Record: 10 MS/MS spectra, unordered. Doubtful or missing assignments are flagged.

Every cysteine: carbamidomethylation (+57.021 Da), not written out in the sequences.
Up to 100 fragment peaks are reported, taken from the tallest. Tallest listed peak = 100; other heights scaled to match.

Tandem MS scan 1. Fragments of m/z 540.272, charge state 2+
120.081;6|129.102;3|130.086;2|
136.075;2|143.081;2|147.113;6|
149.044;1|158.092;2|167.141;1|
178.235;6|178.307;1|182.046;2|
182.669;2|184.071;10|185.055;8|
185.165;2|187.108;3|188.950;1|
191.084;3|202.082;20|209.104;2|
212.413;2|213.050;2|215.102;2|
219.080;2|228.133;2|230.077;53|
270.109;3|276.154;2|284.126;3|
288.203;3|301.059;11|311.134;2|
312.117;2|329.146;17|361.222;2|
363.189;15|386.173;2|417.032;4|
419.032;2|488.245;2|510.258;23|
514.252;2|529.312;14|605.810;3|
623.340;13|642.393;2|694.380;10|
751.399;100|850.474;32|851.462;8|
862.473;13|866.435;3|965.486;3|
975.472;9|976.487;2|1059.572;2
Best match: NDVGAIFSEK (high, 99%)
Monoisotopic mass: 1078.5295 Da
Assignments:
m/z 751.399: y(7)
m/z 230.077: b(2)
m/z 850.474: y(8)
m/z 510.258: y(4)
m/z 202.082: a(2)
m/z 329.146: b(3)
m/z 363.189: y(3)
m/z 623.340: y(5)
m/z 694.380: y(6)
m/z 120.081: imm F
m/z 147.113: y(1)
m/z 965.486: y(9)
m/z 129.102: y(1)-H2O
m/z 187.108: int. DV-CO
m/z 276.154: y(2)
m/z 312.117: b(3)-NH3
m/z 228.133: int. VGA
m/z 130.086: y(1)-NH3
m/z 386.173: b(4)
m/z 215.102: int. DV
m/z 311.134: b(3)-H2O
m/z 213.050: b(2)-NH3

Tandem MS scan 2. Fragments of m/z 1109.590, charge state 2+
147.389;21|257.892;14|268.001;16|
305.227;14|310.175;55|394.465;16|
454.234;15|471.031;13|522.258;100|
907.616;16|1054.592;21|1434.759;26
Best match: KLVLDSQGNVVSSAANLPDYK (low, 60%)
Assignments:
m/z 522.258: y(4)
m/z 310.175: y(2)
m/z 1054.592: b(10)

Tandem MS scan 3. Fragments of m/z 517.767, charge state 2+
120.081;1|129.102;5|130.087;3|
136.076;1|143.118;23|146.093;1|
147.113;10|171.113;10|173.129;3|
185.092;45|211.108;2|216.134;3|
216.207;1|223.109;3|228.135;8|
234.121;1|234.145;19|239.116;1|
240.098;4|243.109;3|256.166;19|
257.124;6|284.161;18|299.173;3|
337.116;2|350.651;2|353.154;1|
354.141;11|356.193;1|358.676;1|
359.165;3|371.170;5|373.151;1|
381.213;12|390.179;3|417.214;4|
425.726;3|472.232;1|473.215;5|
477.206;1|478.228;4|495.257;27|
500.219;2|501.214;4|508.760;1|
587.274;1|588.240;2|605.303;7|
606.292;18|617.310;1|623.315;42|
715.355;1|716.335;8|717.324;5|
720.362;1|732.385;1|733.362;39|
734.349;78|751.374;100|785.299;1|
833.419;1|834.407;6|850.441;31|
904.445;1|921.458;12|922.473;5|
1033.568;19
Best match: (ac)-AAVQQNFSK (high, 99%)
Monoisotopic mass: 1033.5193 Da
Assignments:
m/z 751.374: y(6)
m/z 734.349: y(6)-NH3
m/z 185.092: b(2)
m/z 623.315: y(5)
m/z 733.362: y(6)-H2O
m/z 850.441: y(7)
m/z 495.257: y(4)
m/z 143.118: int. AV-CO
m/z 234.145: y(2)
m/z 256.166: a(3)
m/z 284.161: b(3)
m/z 606.292: y(5)-NH3
m/z 381.213: y(3)
m/z 147.113: y(1)
m/z 171.113: int. AV
m/z 228.135: int. VQ
m/z 605.303: y(5)-H2O
m/z 257.124: int. QQ
m/z 129.102: y(1)-H2O
m/z 371.170: int. QQN
m/z 478.228: y(4)-NH3
m/z 417.214: y(7)-NH3++
m/z 425.726: y(7)++
m/z 390.179: int. QNF
m/z 130.087: y(1)-NH3
m/z 216.134: y(2)-H2O
m/z 243.109: int. QN
m/z 299.173: int. AVQ
m/z 833.419: y(7)-NH3
m/z 508.760: prec-H2O++
m/z 120.081: imm F
m/z 904.445: y(8)-NH3
m/z 356.193: int. VQQ
m/z 477.206: int. QNFS

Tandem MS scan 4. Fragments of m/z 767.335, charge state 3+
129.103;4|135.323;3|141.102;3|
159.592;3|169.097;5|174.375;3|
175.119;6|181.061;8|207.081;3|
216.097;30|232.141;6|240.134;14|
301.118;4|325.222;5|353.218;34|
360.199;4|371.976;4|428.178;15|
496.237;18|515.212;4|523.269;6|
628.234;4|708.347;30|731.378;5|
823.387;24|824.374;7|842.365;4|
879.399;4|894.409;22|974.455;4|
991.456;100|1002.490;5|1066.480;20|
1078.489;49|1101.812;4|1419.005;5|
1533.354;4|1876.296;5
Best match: SQPTNDSM(ox)LTMSPADANYQGR (medium, 65%); or SQPTNDSMLTM(ox)SPADANYQGR (very low, 25%)
The fragments leave the site open.
Assignments, assuming the first:
m/z 991.456: y(9)
m/z 1078.489: y(10)
m/z 708.347: y(6)
m/z 216.097: b(2)
m/z 894.409: y(8)
m/z 496.237: y(9)++
m/z 428.178: int. PTND
m/z 175.119: y(1)
m/z 232.141: y(2)
m/z 523.269: y(4)
m/z 169.097: int. PA
m/z 515.212: int. PTNDS
m/z 360.199: y(3)
m/z 141.102: int. PA-CO

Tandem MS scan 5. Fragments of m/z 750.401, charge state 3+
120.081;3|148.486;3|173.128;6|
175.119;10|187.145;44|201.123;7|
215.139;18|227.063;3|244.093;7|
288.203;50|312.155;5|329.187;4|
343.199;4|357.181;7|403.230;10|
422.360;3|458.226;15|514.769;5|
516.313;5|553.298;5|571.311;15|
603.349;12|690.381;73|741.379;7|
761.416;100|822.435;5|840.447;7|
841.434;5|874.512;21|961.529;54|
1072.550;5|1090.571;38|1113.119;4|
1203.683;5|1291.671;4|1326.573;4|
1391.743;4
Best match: TIQDISTVTSLESLASSIDLR (high, 99%)
Monoisotopic mass: 2248.1798 Da
Assignments:
m/z 761.416: y(7)
m/z 690.381: y(6)
m/z 961.529: y(9)
m/z 288.203: y(2)
m/z 187.145: a(2)
m/z 1090.571: y(10)
m/z 874.512: y(8)
m/z 215.139: b(2)
m/z 571.311: b(5)
m/z 458.226: b(4)
m/z 603.349: y(5)
m/z 175.119: y(1)
m/z 403.230: y(3)
m/z 201.123: int. IS
m/z 840.447: b(8)-H2O
m/z 741.379: b(7)-H2O
m/z 244.093: int. QD
m/z 173.128: int. IS-CO
m/z 553.298: b(5)-H2O
m/z 841.434: b(8)-NH3
m/z 516.313: y(4)
m/z 1072.550: y(10)-H2O
m/z 1391.743: y(13)
m/z 343.199: b(3)

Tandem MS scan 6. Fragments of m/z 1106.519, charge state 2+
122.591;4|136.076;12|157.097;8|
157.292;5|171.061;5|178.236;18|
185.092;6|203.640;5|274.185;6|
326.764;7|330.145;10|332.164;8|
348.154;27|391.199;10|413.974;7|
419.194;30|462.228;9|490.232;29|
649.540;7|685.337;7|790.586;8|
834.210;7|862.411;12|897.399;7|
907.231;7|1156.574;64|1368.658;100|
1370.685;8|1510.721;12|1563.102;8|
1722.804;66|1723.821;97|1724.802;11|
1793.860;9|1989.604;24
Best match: SPYAAPDAAPDWHTTEVEVR (fairly high, 90%)
Monoisotopic mass: 2211.0233 Da
Assignments:
m/z 1368.658: y(11)
m/z 1723.821: y(15) M+1
m/z 1722.804: y(15)
m/z 1156.574: y(9)
m/z 419.194: b(4)
m/z 490.232: b(5)
m/z 348.154: b(3)
m/z 136.076: imm Y
m/z 1510.721: y(13)
m/z 330.145: b(3)-H2O
m/z 391.199: a(4)
m/z 1793.860: y(16)
m/z 157.097: a(2)
m/z 185.092: b(2)
m/z 274.185: y(2)

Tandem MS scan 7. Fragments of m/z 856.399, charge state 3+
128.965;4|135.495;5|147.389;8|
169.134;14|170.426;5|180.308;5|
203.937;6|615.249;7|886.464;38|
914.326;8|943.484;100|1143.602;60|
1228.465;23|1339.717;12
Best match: NHNSDQAM(ox)AQDPVSLGPEVVEASR (low, 60%)
Assignments:
m/z 943.484: y(9)
m/z 1143.602: y(11)
m/z 886.464: y(8)
m/z 1228.465: b(11)
m/z 1339.717: y(13)

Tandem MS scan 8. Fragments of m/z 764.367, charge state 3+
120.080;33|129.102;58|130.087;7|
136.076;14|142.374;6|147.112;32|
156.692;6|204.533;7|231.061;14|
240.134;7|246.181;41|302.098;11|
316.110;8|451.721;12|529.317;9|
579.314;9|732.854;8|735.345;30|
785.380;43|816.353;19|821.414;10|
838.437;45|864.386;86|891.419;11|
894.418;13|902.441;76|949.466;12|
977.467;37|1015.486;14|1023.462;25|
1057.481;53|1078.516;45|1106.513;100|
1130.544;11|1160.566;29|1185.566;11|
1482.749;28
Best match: RAQSYEEIEKYDEAFADVK (high, 99%)
Monoisotopic mass: 2290.0754 Da
Assignments:
m/z 1106.513: b(9)
m/z 864.386: b(7)
m/z 129.102: y(1)-H2O
m/z 1057.481: y(9)
m/z 1078.516: a(9)
m/z 246.181: y(2)
m/z 977.467: b(8)
m/z 120.080: imm F
m/z 147.112: y(1)
m/z 735.345: b(6)
m/z 1023.462: b(17)++
m/z 136.076: imm Y
m/z 894.418: y(8)
m/z 1185.566: y(10)
m/z 579.314: y(5)
m/z 130.087: y(1)-NH3

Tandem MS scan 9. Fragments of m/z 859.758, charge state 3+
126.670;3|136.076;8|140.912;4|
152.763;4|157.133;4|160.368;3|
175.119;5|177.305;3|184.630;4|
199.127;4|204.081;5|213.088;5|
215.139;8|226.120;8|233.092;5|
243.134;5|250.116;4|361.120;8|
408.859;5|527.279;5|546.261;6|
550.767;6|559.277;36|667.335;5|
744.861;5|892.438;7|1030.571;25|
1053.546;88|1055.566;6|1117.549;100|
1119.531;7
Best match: EIYSALGVQPDSTVPQQNM(ox)TVQR (low, 60%)
Assignments:
m/z 1117.549: y(9)
m/z 1053.546: y(9)-CH4SO
m/z 559.277: y(9)++
m/z 136.076: imm Y
m/z 215.139: a(2)
m/z 226.120: int. QP
m/z 892.438: y(7)
m/z 546.261: b(5)-H2O
m/z 550.767: y(9)-NH3++
m/z 213.088: int. PD
m/z 527.279: y(9)-CH4SO++
m/z 175.119: y(1)
m/z 243.134: b(2)

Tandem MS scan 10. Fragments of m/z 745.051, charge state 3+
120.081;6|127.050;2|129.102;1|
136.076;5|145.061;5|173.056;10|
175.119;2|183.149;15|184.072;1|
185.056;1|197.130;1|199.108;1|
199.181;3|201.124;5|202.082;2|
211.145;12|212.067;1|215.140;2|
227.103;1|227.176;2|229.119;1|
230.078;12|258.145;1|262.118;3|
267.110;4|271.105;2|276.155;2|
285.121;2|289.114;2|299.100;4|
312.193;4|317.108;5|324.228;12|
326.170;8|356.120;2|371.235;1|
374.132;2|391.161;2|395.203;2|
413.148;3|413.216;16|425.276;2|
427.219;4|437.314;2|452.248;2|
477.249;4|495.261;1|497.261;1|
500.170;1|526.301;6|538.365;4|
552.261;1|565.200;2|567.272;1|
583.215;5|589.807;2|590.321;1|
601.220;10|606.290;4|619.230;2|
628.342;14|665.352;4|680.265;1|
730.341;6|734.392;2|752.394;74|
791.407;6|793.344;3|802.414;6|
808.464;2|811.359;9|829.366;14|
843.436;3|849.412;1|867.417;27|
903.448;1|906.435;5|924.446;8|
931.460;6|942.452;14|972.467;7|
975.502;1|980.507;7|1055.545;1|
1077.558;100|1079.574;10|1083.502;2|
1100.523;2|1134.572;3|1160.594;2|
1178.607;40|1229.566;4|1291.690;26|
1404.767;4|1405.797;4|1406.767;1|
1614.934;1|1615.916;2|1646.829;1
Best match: DGGSGGSTPIIITPIDPEIHEK (high, 99%)
Monoisotopic mass: 2232.1274 Da
Assignments:
m/z 1077.558: y(9)
m/z 752.394: y(6)
m/z 1178.607: y(10)
m/z 867.417: y(7)
m/z 1291.690: y(11)
m/z 413.216: y(3)
m/z 183.149: int. PI-CO
m/z 942.452: b(11)
m/z 829.366: b(10)
m/z 230.078: b(3)
m/z 324.228: int. PII
m/z 211.145: int. PI
m/z 601.220: b(8)-H2O
m/z 173.056: b(2)
m/z 811.359: b(10)-H2O
m/z 924.446: b(11)-H2O
m/z 326.170: int. PID
m/z 980.507: y(8)
m/z 526.301: y(4)
m/z 145.061: a(2)
m/z 201.124: int. ID-CO
m/z 317.108: b(4)
m/z 1404.767: y(12)
m/z 606.290: int. PEIHE
m/z 267.110: int. HE
m/z 477.249: int. PEIH
m/z 538.365: int. PIIIT
m/z 299.100: b(4)-H2O
m/z 312.193: int. TPI
m/z 427.219: int. TPID
m/z 665.352: int. PIDPEI
m/z 199.181: int. II-CO
m/z 413.148: b(6)-H2O
m/z 734.392: y(6)-H2O
m/z 619.230: b(8)
m/z 437.314: int. PIII
m/z 589.807: y(10)++
m/z 289.114: a(4)
m/z 374.132: b(5)
m/z 425.276: int. TPII
m/z 215.140: int. IT
m/z 395.203: y(3)-H2O
m/z 202.082: a(3)
m/z 276.155: y(2)
m/z 1160.594: y(10)-H2O
m/z 227.176: int. II
m/z 356.120: b(5)-H2O
m/z 258.145: y(2)-H2O
m/z 500.170: b(7)-H2O
m/z 1055.545: b(12)
m/z 212.067: b(3)-H2O
m/z 1614.934: y(14)
m/z 227.103: int. PE
m/z 229.119: int. ID
m/z 199.108: int. TP
m/z 849.412: y(7)-H2O
m/z 129.102: y(1)-H2O
m/z 197.130: int. IT-H2O

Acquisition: Species listed for the study: Spodoptera frugiperda and Trichoplusia ni. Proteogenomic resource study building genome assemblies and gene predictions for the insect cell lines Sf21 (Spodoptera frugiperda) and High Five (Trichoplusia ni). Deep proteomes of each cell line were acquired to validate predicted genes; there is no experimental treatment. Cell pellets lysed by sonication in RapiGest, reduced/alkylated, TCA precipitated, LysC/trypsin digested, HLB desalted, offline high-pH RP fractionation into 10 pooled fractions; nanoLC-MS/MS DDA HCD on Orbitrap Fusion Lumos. The digestion used trypsin. Where isotope peaks gave a fragment's charge, it was converted to its singly charged m/z.